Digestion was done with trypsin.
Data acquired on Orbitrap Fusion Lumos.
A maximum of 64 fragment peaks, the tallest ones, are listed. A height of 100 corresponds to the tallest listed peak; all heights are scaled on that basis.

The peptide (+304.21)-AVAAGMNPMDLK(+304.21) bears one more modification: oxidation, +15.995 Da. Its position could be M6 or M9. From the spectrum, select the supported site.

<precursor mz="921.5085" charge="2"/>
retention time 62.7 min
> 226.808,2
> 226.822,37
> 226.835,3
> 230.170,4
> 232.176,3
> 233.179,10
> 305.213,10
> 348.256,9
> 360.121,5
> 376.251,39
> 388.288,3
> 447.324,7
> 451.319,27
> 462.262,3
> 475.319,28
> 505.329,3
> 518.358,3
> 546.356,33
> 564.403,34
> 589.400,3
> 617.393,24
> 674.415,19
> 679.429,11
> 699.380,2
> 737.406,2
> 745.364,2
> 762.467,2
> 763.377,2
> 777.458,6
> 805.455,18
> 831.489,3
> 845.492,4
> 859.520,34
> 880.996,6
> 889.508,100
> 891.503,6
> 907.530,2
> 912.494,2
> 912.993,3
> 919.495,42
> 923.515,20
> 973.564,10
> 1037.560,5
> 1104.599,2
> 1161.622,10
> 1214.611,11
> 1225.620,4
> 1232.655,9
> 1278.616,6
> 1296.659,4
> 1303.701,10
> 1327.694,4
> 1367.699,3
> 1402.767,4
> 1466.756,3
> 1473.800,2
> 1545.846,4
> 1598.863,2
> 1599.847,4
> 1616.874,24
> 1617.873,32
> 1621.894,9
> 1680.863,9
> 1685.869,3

The modified site is M9, giving (+304.21)-AVAAGMNPM(+15.99)DLK(+304.21). Putting the modification on M9 matches b6 at 805.455, b7 at 919.495 and y5 at 923.515; putting it on M6 does not.

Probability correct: 99%
Fragment ions: parent-64^2 (889.508), b7 (919.495), b1 (376.251), y2 (564.403), y5-64 (859.520), b3 (546.356), b2 (475.319), y1 (451.319), b4 (617.393), y5 (923.515), b5 (674.415), b6 (805.455), y3 (679.429), b10-64 (1214.611), y10-64 (1303.701), y8-64 (1161.622), whole tag (305.213), y6-64 (973.564), a1 (348.256), y9-64 (1232.655), a2 (447.324), b10 (1278.616), a7 (891.503), a6 (777.458), y6 (1037.560), int. PM(+15.99)D (360.121), y11-64 (1402.767), b11-64 (1327.694), y9 (1296.659), y8 (1225.620), y10 (1367.699), parent-17^2 (912.993), a3 (518.358), a4 (589.400), y11 (1466.756), y4-64 (762.467), y7-64 (1104.599), parent-18^2 (912.494)